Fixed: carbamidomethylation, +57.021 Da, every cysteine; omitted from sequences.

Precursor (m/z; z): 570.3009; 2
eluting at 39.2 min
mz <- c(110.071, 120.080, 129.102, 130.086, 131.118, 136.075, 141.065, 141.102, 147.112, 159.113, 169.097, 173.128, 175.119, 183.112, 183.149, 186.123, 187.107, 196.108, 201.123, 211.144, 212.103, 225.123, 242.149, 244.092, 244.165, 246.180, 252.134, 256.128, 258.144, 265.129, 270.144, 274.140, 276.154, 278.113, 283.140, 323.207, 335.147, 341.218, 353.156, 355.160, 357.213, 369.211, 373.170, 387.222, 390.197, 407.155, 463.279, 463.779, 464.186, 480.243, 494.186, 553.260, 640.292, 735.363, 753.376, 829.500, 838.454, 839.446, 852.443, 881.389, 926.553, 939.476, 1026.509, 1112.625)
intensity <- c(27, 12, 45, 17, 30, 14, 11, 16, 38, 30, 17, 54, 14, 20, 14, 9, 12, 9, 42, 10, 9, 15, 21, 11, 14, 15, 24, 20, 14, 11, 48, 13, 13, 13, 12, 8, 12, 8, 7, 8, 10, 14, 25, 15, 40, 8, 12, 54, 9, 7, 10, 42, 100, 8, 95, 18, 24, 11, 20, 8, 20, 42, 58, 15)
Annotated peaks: 147.112 y1+; 276.154 y2+; 390.197 y3+; 553.260 y4+; 640.292 y5+; 753.376 y6+; 852.443 y7+; 939.476 y8+; 1026.509 y9+; 201.123 b2+; 387.222 b4+; 129.102 y1-H2O+; 130.086 y1-NH3+; 258.144 y2-H2O+; 373.170 y3-NH3+; 735.363 y6-H2O+; 183.112 b2-H2O+; 270.144 b3-H2O+; 369.211 b4-H2O+; 173.128 a2+; 159.113 int. SV-CO; 169.097 int. SV-H2O; 187.107 int. SV; 244.092 int. NE; 256.128 int. SSV-H2O; 274.140 int. SSV; 278.113 int. YN; 407.155 int. YNE; 494.186 int. SYNE; 136.075 imm. Y
Plausible peptides: {"ISSVLSYNEK": "99%"}
Mods: none; Chemical formula: C50H82N12O18; Theoretical neutral mass: 1138.5870 Da; Source protein: Ninein (NIN, Q8N4C6); Species: Homo sapiens

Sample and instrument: Species of origin: Homo sapiens. Recorded for this sample: clinical group: histologically normal; time: adult; material: B cells; extract: basic reversed-phase peptide fractionation; method: basic reversed-phase fractionation, LTQ Orbitrap Elite; fraction: 12. Digested with trypsin. The technique used to fragment the peptides was HCD.